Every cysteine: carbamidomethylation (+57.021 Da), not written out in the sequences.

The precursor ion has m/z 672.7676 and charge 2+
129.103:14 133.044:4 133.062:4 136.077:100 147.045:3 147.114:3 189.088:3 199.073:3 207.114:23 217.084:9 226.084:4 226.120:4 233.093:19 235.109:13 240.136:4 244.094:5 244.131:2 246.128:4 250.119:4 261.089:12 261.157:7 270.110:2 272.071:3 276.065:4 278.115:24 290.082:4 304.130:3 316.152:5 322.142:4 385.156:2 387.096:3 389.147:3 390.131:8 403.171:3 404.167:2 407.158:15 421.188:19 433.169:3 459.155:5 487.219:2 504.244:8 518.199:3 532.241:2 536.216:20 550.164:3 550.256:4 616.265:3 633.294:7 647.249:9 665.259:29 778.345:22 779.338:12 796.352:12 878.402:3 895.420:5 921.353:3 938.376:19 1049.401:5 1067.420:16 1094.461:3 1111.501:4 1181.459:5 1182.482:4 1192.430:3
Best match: YNECIEDCNK - very strong
Precursor mass error: +6.3 ppm; Bonds covered: 9 of 9; Neutral mass: 1343.521 Da
Matched peaks: immonium Y 136.077 | y5 665.259 | b2 278.115 | y6 778.345 | y4 536.216 | y3 421.188 | y7 938.376 | y8 1067.420 | b3 407.158 | y1-H2O 129.103 | b2-NH3 261.089 | y5-H2O 647.249 | b3-NH3 390.131 | y2 261.157 | y9 1181.459 | int. NE 244.094 | y8-H2O 1049.401 | immonium C(cam) 133.044 | a2 250.119 | int. EC 290.082 | int. DC 276.065 | int. NE-H2O 226.084 | b3-H2O 389.147 | y7-NH3 921.353 | int. EC-H2O 272.071 | y1 147.114 | b4-NH3 550.164 | y2-NH3 244.131

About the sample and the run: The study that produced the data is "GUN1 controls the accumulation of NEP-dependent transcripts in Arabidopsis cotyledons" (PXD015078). The material is from Arabidopsis thaliana. Conditions of this sample: strain: Col-0; genotype: wild type; material: seedlings (cotyledons); treatment: lincomycin; time: 6 days after sowing; extract: soluble protein fraction. The protein sample was treated with trypsin for digestion. MS/MS acquired on Q Exactive.